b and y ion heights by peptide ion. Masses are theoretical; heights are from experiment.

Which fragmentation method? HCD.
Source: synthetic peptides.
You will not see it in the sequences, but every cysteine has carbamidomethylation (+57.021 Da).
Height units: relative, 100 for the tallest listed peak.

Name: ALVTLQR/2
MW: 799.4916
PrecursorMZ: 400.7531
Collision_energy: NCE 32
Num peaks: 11
175.119 18 y1
185.128 44 b2
259.158 1 y4²⁺
284.197 3 b3
303.178 10 y2
308.692 1 y5²⁺
385.245 2 b4
416.262 24 y3
517.309 88 y4
616.378 100 y5
729.462 4 y6

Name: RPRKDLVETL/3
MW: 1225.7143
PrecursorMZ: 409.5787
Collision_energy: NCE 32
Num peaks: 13
132.102 44 y1
205.635 1 b3²⁺
233.150 18 y2
254.161 2 b2
269.682 4 b4²⁺
327.196 75 b5²⁺
383.738 20 b6²⁺
410.262 3 b3
433.272 31 b7²⁺
497.793 100 b8²⁺
548.317 33 b9²⁺
653.384 1 b5
766.468 2 b6

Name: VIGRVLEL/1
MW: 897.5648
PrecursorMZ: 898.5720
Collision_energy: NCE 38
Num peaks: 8
213.160 93 b2
270.181 12 b3
426.282 100 b4
525.351 16 b5
629.398 9 y5
638.435 13 b6
686.420 15 y6
767.477 35 b7

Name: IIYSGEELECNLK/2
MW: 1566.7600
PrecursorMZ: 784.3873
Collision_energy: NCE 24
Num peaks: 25
147.113 6 y1
227.175 87 b2
260.197 3 y2
374.240 6 y3
390.239 18 b3
453.223 1 y7²⁺
477.271 9 b4
534.270 19 y4
546.255 2 y9²⁺
589.772 5 y10²⁺
663.313 26 y5
671.303 84 y11²⁺
727.845 9 y12²⁺
776.397 21 y6
792.377 7 b7
905.440 25 y7
1034.482 16 y8
1034.504 16 b9
1091.504 45 y9
1178.536 62 y10
1194.535 1 b10
1308.578 1 b11
1341.599 100 y11
1421.662 2 b12
1454.683 3 y12

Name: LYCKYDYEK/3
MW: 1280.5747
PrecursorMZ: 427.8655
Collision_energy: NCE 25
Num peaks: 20
147.113 9 y1
276.155 3 y2
277.155 5 b2
283.144 1 b4²⁺
359.158 1 y5²⁺
364.675 1 b5²⁺
422.189 1 b6²⁺
423.206 3 y6²⁺
437.185 1 b3
439.219 10 y3
503.221 82 y7²⁺
503.721 45 b7²⁺
554.246 6 y4
584.753 100 y8²⁺
717.309 16 y5
728.344 1 b5
843.371 1 b6
845.404 13 y6
1005.435 3 y7
1006.434 1 b7

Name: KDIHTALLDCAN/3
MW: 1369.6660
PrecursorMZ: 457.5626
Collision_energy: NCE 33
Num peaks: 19
133.061 100 y1
204.098 6 y2
244.129 2 b2
247.640 1 b4²⁺
333.682 11 b6²⁺
357.213 3 b3
364.129 1 y3
390.224 24 b7²⁺
446.766 19 b8²⁺
494.272 7 b4
504.280 35 b9²⁺
584.295 5 b10²⁺
595.320 3 b5
619.814 1 b11²⁺
666.357 8 b6
779.441 14 b7
892.525 4 b8
1007.552 8 b9
1167.583 1 b10

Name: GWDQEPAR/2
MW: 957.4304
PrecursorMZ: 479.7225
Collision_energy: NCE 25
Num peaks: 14
175.119 3 y1
244.108 53 b2
246.156 1 y2
300.659 1 y5²⁺
343.209 31 y3
358.172 3 y6²⁺
359.135 10 b3
451.212 4 y7²⁺
472.251 20 y4
487.194 2 b4
600.310 29 y5
616.236 5 b5
715.337 100 y6
784.326 1 b7

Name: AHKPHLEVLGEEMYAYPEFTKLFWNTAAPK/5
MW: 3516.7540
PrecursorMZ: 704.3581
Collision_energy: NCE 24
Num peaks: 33
147.113 2 y1
209.103 5 b2
244.166 9 y2
315.203 2 y3
337.198 1 b3
386.240 1 y4
447.570 3 b12³⁺
491.250 3 b13³⁺
513.298 2 b9²⁺
541.809 2 b10²⁺
545.605 9 b14³⁺
550.628 46 y14³⁺
569.284 10 b15³⁺
601.330 3 y6
604.982 21 y15³⁺
606.330 8 b11²⁺
628.661 3 y16³⁺
638.856 1 y11²⁺
670.852 45 b12²⁺
683.016 2 y17³⁺
712.390 5 y12²⁺
736.372 67 b13²⁺
776.912 5 y13²⁺
787.410 7 y7
817.903 22 b14²⁺
825.438 100 y14²⁺
853.422 60 b15²⁺
906.970 19 y15²⁺
934.478 5 y8
934.954 10 b16²⁺
942.488 15 y16²⁺
1024.020 5 y17²⁺
1047.562 2 y9

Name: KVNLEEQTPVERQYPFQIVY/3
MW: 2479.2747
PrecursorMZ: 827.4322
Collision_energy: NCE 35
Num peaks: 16
182.081 44 y1
281.150 45 y2
342.214 5 b3
455.298 6 b4
471.748 14 b8²⁺
584.340 15 b5
712.381 5 b12²⁺
713.383 16 b6
776.410 33 b13²⁺
841.441 22 b7
857.942 100 b14²⁺
906.468 7 b15²⁺
942.489 19 b8
980.002 54 b16²⁺
1044.031 60 b17²⁺
1100.573 11 b18²⁺

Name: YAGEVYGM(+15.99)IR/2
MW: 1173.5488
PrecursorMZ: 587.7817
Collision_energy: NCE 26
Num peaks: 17
175.119 5 y1
235.108 54 b2
288.203 3 y2
292.129 16 b3
377.699 4 y6²⁺
421.172 29 b4
435.238 3 y3
470.731 2 y8²⁺
492.260 43 y4
506.250 3 y9²⁺
520.240 12 b5
655.323 100 y5
683.304 3 b6
754.392 59 y6
883.434 11 y7
940.456 97 y8
1011.493 22 y9